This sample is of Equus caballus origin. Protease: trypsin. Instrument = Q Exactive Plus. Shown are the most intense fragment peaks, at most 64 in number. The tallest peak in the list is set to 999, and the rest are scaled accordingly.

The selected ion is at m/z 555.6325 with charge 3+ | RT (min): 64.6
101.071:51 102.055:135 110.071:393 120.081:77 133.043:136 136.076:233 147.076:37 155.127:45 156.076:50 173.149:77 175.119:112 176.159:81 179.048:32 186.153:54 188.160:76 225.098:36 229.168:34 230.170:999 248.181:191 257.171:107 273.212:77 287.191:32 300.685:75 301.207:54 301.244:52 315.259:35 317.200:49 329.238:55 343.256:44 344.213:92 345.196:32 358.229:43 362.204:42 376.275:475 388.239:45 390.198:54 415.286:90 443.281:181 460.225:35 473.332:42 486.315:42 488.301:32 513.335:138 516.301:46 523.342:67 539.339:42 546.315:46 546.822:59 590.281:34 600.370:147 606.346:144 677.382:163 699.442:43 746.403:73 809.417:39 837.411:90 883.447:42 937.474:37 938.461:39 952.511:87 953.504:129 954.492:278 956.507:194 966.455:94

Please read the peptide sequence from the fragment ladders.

For the precursor at m/z 555.6325 in charge state 3+, the neutral mass is 1663.876 Da.

y-ion ladder, read starting at the C-terminus, from H2O plus a proton (19.018):
y1 376.275: +357.257 = K(+229.16)
y2 513.335: +137.060 = H
y3 600.370: +87.035 = S
MH+ minus the last y ion: 1064.51 = a stretch that the mass alone does not identify

b ladder as read from the N-terminus, with a proton (1.007) as the base:
b1 344.213: +343.206 = N with the terminal +229.16
b2 443.281: +99.068 = V
b3 606.346: +163.065 = Y
b4 677.382: +71.036 = A
b5 837.411: +160.029 = C(+57.02)
b6 966.455: +129.044 = E

From b 966.455, y 600.370 and the neutral mass: 99.07 = V

The peptide matched here is [+229.1629]-NVYAC[+57.0215]EVSHK[+229.1629]; its mass is calculated as 1663.876 Da.

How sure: 99%
Fragment annotation: 376.275 -> y1, 513.335 -> y2, 257.171 -> y2 2+, 600.370 -> y3, 300.685 -> y3 2+, 344.213 -> b1, 443.281 -> b2, 606.346 -> b3, 677.382 -> b4, 837.411 -> b5, 966.455 -> b6, 415.286 -> a2, 809.417 -> a5, 938.461 -> a6, 102.055 -> immonium E, 110.071 -> immonium H, 133.043 -> immonium C(cam), 136.076 -> immonium Y, 230.170 -> tag ion